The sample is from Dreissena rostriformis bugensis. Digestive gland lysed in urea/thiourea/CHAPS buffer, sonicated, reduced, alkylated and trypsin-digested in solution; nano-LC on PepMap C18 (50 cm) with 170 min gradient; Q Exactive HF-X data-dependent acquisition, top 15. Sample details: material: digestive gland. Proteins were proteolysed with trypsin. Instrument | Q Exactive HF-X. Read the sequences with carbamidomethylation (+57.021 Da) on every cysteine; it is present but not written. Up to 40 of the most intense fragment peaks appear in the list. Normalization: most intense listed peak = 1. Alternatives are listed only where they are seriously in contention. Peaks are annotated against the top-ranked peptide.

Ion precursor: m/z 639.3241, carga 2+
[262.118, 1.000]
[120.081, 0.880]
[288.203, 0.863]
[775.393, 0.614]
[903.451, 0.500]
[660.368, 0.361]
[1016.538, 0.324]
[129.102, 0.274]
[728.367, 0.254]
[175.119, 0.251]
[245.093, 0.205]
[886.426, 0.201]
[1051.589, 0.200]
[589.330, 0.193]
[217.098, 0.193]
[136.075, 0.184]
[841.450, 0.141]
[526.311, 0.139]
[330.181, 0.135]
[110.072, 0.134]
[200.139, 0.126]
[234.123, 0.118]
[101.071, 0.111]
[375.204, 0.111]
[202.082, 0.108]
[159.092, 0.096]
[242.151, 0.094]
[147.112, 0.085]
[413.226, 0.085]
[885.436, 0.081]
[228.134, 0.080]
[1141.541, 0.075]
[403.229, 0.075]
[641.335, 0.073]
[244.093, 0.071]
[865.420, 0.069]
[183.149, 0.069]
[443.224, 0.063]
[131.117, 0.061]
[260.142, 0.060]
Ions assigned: y1 +R (175.119), y2 +L (288.203), y3 +D (403.229), y5 +SV (589.330), y6 +A (660.368), y7 +D (775.393), y8 +Q (903.451), y9 +I (1016.538), b2 +FN (262.118), b3 +I (375.204), y8-H2O (885.436), y8-NH3 (886.426), y8-H2O²⁺ (443.224), b2-NH3 (245.093), a2 (234.123), int NI-CO (200.139), int NI (228.134), int IQ (242.151), int QD (244.093), imm(Q) (101.071), imm(F) (120.081)
Candidates:
1. FNIQDASVDLR [99%]
PTMs: none
Formula: C55H88N16O19
Theoretical neutral mass: 1276.6412 Da
Precursor error: -5.9 ppm
Intensity explained: 72%
Cleavages seen: 8 of 10
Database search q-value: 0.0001
Measured neutral mass: 1276.634 Da
Residues whose order the peaks leave open: F1-N2, S7-V8